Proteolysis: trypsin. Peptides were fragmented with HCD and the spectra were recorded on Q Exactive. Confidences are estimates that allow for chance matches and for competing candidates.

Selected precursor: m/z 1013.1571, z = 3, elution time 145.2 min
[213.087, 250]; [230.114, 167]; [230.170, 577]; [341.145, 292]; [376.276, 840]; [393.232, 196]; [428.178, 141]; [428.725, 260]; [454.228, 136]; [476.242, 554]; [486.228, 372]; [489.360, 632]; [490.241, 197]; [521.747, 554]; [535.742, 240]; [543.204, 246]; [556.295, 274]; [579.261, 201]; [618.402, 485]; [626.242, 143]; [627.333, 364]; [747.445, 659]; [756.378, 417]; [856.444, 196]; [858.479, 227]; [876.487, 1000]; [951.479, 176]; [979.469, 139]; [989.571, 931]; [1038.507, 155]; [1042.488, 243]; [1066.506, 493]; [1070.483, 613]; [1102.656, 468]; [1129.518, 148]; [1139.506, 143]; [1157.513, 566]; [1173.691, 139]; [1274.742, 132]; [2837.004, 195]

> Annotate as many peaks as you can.
  376.276 y1
  489.360 y2
  618.402 y3
  747.445 y4
  876.487 y5
  989.571 y6
  1102.656 y7
  1173.691 y8
  1274.742 y9
  393.232 b1
  556.295 b2
  627.333 b3
  756.378 b4
  858.479 y5-H2O
  1070.483 b7-CH4SO
  1157.513 b8-CH4SO
  213.087 internal-PD
  341.145 internal-PDQ
  428.178 internal-SPDQ
  543.204 internal-PDQSD
  230.170 tag ion

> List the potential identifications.
[TMT6plex]-YYAEM[Oxidation]C[Carbamidomethyl]ASPDQSDTALLEEELK[TMT6plex] (almost certain)